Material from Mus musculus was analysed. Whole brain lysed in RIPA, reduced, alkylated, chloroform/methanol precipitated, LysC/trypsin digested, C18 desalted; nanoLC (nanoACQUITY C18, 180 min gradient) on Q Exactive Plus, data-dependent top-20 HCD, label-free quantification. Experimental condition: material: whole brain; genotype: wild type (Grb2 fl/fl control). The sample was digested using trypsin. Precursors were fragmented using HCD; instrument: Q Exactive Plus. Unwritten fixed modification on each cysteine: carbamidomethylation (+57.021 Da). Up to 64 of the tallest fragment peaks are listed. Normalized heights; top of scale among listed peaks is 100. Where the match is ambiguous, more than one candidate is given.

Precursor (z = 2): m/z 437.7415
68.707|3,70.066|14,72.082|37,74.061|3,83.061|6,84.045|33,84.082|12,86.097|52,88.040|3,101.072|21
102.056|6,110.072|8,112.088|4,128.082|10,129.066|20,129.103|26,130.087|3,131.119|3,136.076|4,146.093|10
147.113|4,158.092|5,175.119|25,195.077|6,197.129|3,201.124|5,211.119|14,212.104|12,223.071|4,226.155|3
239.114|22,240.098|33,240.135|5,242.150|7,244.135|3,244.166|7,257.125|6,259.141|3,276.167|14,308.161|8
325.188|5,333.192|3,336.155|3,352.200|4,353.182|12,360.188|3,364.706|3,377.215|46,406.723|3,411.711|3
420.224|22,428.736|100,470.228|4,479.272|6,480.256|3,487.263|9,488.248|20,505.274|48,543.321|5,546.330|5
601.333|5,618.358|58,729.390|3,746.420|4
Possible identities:
1. QQLQTTR, 99%
Chemical formula: C35H63N13O13 | Calculated mass: 873.4668 Da | Precursor error: +1.8 ppm | Backbone bonds with an ion: 6 of 6 | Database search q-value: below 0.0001 | Species: Mus musculus | Neutral mass: 873.468 Da | Residues whose order the peaks leave open: none
Peak assignments: y1 (175.119) | y2 (276.167) | y3 (377.215) | y4 (505.274) | y5 (618.358) | y6 (746.420) | b2 (257.125) | y1-NH3 (158.092) | y2-NH3 (259.141) | y3-NH3 (360.188) | y4-H2O (487.263) | y4-NH3 (488.248) | y4-H2O 2+ (244.135) | y5-NH3 (601.333) | y6-NH3 (729.390) | y6-H2O 2+ (364.706) | b2-H2O (239.114) | b2-NH3 (240.098) | b3-H2O (352.200) | b3-NH3 (353.182) | b4-H2O (480.256) | a1 (101.072) | prec-H2O 2+ (428.736) | int. QL (242.150) | imm(T) (74.061) | imm(Q-NH3) (84.045) | imm(L/I) (86.097) | imm(R-NH3) (112.088)